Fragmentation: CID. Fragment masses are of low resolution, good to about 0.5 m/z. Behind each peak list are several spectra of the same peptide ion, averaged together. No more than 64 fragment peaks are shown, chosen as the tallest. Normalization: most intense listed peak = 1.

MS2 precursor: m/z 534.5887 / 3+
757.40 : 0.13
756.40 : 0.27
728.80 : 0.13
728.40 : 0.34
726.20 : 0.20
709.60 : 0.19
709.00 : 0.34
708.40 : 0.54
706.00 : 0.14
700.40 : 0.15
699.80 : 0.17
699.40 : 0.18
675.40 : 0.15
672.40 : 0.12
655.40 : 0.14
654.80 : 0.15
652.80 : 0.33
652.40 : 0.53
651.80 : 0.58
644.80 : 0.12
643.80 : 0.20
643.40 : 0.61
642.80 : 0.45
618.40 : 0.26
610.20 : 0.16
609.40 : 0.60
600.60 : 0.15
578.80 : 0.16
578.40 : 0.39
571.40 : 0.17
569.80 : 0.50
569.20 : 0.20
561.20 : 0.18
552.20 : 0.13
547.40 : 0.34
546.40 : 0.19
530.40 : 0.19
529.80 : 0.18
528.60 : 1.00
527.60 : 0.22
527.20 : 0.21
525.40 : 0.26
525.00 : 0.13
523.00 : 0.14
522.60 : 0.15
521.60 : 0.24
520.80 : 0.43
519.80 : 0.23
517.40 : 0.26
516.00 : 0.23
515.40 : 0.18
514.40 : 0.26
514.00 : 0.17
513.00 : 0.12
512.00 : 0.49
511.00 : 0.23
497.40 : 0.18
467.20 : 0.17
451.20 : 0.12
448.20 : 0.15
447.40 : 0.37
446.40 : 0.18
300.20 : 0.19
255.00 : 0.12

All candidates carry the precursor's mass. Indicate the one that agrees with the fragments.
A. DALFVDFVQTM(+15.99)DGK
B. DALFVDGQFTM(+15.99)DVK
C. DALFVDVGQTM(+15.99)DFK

Option B. Matched b and y fragment ions: 7 for A, 10 for B and 7 for C.

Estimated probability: 0.99
What each peak is:
mz,ion
609.40,y5
756.40,y6
578.40,y10(2+)
651.80,y11(2+)
708.40,y12(2+)
300.20,b3
447.40,b4
546.40,b5
497.40,b9(2+)
728.40,b13(2+)
448.20,b4+i
757.40,y6+i